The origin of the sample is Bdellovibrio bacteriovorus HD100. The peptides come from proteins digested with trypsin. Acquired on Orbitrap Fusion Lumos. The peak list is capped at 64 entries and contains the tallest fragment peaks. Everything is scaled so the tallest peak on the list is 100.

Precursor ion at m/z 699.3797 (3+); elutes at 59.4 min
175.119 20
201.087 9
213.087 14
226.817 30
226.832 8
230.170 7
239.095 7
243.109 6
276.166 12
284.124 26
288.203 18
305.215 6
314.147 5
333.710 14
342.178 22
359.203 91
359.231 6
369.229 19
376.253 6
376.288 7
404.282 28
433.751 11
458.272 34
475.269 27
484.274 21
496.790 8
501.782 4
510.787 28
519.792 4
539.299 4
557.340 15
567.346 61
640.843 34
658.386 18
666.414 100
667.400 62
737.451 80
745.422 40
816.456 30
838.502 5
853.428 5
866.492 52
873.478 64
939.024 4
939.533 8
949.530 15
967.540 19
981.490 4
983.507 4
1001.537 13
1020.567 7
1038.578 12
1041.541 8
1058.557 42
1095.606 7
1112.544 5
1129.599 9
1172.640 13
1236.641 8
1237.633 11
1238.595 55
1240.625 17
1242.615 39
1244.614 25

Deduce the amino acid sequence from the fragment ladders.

For the precursor at m/z 699.3797 in charge state 3+, the neutral mass is 2095.117 Da.

Take water plus a proton (19.018) as the start and read the y series from the C-terminus:
y1 175.119: +156.101 = R
y3 359.203: +184.084 = a gap, perhaps P + S
y4 458.272: +99.069 = V
y5 557.340: +99.068 = V
y6 658.386: +101.046 = T
y7 745.422: +87.036 = S
y8 816.456: +71.034 = A
y9 873.478: +57.022 = G
y10 1001.537: +128.059 = Q
y11 1058.557: +57.020 = G
y12 1129.599: +71.042 = A
MH+ minus the last y ion: 966.53 = a gap that this step does not resolve

The b-ion series, read from the N-terminus, with a start of 1.007 (one proton):
b1 404.282: +403.275 = V with the terminal +304.21
b2 567.346: +163.064 = Y
b3 666.414: +99.068 = V
b4 737.451: +71.037 = A
b5 866.492: +129.041 = E
b6 967.540: +101.048 = T
b7 1038.578: +71.038 = A
b8 1095.606: +57.028 = G

Partial sequence: (+304.21)-VYVAETAGQGASTVV<184.084>R.

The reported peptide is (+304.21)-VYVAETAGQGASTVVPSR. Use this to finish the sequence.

184.084 Da is PS, whose residues add up to 184.085.
Whole peptide: calculated 2095.123 Da, measured 2095.117.

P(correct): 99%
Annotation: 175.119 -> y1, 201.087 -> internal-AE, 243.109 -> internal-GQG, 305.215 -> whole tag, 314.147 -> internal-AGQG, 342.178 -> y3-NH3, 359.203 -> y3, 376.288 -> a1, 404.282 -> b1, 458.272 -> y4, 557.340 -> y5, 567.346 -> b2, 658.386 -> y6, 666.414 -> b3, 737.451 -> b4, 745.422 -> y7, 816.456 -> y8, 838.502 -> a5, 866.492 -> b5, 873.478 -> y9, 949.530 -> b6-H2O, 967.540 -> b6, 1001.537 -> y10, 1020.567 -> b7-H2O, 1038.578 -> b7, 1058.557 -> y11, 1095.606 -> b8, 1129.599 -> y12